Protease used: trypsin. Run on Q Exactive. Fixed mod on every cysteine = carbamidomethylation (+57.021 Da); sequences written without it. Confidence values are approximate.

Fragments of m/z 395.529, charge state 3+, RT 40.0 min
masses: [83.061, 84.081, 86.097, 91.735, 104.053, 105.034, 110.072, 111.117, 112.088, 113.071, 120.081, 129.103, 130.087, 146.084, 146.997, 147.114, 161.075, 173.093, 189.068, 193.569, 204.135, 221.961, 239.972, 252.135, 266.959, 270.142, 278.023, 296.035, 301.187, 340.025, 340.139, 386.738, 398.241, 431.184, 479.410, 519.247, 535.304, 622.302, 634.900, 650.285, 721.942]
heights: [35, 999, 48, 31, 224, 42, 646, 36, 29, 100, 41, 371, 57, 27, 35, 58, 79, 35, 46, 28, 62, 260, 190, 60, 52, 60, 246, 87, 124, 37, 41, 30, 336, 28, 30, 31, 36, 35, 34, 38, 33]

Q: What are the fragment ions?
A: 84.081 is imm. K-17, 104.053 is imm. M, 110.072 is imm. H, 129.103 is y1-18, 130.087 is y1-17, 147.114 is y1, 204.135 is y2, 252.135 is int. PPG, 301.187 is y3, 398.241 is y4, 431.184 is b4-17, 519.247 is b5, 535.304 is y5, 650.285 is b6

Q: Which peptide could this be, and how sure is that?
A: KGMMAMHPPGK
Confidence: 99%